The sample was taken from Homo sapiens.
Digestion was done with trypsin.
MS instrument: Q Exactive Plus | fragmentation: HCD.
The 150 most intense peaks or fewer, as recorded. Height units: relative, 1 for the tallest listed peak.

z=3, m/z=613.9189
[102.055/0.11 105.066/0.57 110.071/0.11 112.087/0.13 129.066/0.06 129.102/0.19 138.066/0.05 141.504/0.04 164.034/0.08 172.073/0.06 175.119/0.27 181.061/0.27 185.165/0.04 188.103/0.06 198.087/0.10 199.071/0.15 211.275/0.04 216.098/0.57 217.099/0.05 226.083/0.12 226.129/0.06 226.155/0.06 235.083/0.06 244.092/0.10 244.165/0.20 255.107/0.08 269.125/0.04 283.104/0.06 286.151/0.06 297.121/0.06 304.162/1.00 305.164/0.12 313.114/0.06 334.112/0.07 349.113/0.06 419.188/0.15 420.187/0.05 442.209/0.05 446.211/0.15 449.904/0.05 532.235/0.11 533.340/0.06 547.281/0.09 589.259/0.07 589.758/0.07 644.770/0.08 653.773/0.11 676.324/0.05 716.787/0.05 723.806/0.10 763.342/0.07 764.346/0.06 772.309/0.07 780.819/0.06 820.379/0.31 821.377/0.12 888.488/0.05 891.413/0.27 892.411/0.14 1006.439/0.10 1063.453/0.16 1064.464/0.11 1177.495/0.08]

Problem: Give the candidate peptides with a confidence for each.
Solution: {"SQNGM[+15.9949]ENGDAGSEKDER": "99%"}

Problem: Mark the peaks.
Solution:
y1	175.12
y2	304.16
y3	419.19
y4	547.28
y5	676.32
y7	820.38
y8	891.41
y8²⁺	446.21
y9	1006.44
y10	1063.45
y10²⁺	532.24
y11	1177.50
y11²⁺	589.26
y12²⁺	653.77
b2	216.10
y2-H2O	286.15
y12-H2O²⁺	644.77
b2-H2O	198.09
b2-NH3	199.07
b3-NH3	313.11
a2	188.10
int(AG)	129.07
int(NG)	172.07
int(EN-H2O)	226.08
int(EN)	244.09
imm(E)	102.06
imm(R-NH3)	112.09
b2 iso1	217.10
y2 iso1	305.16
y11²⁺ iso1	589.76
y7 iso1	821.38
y8 iso1	892.41
y10 iso1	1064.46

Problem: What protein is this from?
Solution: Chromodomain Y-like protein 2 (CDYL2, Q8N8U2), residues 152 to 168.

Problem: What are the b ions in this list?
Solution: b2.

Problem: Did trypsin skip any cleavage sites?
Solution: Number missed: 1, directly after K14.

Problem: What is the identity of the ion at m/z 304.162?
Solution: m/z 304.162 is labelled y2, which refers to the last 2 residues (ER), charge 1+.